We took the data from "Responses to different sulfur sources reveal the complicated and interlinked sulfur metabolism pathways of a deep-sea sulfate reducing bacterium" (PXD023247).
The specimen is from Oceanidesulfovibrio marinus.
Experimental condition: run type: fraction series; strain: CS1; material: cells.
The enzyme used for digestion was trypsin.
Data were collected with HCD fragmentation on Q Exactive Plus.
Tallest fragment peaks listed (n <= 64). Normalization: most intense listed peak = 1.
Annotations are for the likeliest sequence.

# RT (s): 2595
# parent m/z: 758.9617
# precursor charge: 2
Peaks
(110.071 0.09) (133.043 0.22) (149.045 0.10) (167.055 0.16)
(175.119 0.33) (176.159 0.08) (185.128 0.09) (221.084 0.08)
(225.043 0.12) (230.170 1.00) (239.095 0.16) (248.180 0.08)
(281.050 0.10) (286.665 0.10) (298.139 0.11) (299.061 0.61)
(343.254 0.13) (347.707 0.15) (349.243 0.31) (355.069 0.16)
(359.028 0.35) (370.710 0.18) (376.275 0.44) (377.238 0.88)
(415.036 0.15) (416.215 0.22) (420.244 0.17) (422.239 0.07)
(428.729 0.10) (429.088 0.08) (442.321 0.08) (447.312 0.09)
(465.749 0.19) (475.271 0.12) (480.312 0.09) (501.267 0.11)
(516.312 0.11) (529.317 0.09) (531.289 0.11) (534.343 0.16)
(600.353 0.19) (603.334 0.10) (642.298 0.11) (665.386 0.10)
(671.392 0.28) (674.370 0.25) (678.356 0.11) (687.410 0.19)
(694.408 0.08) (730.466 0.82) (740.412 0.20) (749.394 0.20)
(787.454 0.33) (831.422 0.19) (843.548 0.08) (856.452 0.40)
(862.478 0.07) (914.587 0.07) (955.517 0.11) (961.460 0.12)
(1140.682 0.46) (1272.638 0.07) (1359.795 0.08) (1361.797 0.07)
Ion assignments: 376.28 = y(1) +K(+229.16), 447.31 = y(2) +A, 534.34 = y(3) +S, 730.47 = y(5) +PV, 843.55 = y(6) +I, 914.59 = y(7) +A, 1140.68 = y(9) +PE, 377.24 = b(1) +(+229.16)-F, 603.33 = b(3) +PE, 674.37 = b(4) +A, 787.45 = b(5) +I, 349.24 = a(1), 298.14 = internal PEA, 230.17 = whole tag
Possible peptides:
1. (+229.16)-FPEAIPVSAK(+229.16) (0.99)
Elemental formula: C66[13C]8H119N13[15N]2O18
Calculated monoisotopic mass: 1515.9067 Da
Error: +1.4 ppm
Intensity explained: 40%
Bond coverage: 7 of 9
Observed mass: 1515.909 Da
Order not fixed by the main ion series: P2-E3, P6-V7